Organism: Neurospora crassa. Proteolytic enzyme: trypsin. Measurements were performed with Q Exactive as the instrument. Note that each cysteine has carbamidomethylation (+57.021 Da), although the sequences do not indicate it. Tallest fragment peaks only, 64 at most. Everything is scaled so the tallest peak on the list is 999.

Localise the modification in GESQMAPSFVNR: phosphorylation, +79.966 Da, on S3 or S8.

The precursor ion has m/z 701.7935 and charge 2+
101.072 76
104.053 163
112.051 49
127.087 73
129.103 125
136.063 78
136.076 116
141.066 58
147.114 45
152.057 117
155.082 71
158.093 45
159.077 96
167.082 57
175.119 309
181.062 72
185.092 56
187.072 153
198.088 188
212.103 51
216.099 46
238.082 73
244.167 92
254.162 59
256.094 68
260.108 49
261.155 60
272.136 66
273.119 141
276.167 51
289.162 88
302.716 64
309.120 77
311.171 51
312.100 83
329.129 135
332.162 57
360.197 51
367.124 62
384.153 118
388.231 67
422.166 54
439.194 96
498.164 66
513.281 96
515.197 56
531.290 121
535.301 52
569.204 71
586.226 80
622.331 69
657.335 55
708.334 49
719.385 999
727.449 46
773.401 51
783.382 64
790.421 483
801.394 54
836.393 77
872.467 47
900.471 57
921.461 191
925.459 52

The modification is located at S3, i.e. GES(ph)QMAPSFVNR. Agreement with y6 at 719.385, y7 at 790.421 and y8 at 921.461 is found for S3 but not for S8.

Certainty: confident
Annotated peaks:
175.12	y1
289.16	y2
388.23	y3
535.30	y4
622.33	y5
719.39	y6
360.20	y6 2+
790.42	y7
921.46	y8
187.07	b2
158.09	y1-NH3
272.14	y2-NH3
773.40	y7-NH3
256.09	b3-H3PO4
384.15	b4-H3PO4
515.20	b5-H3PO4
586.23	b6-H3PO4
159.08	a2
167.08	internal PS-H2O
185.09	internal PS
260.11	internal QM
332.16	internal PSF
101.07	immonium Q
104.05	immonium M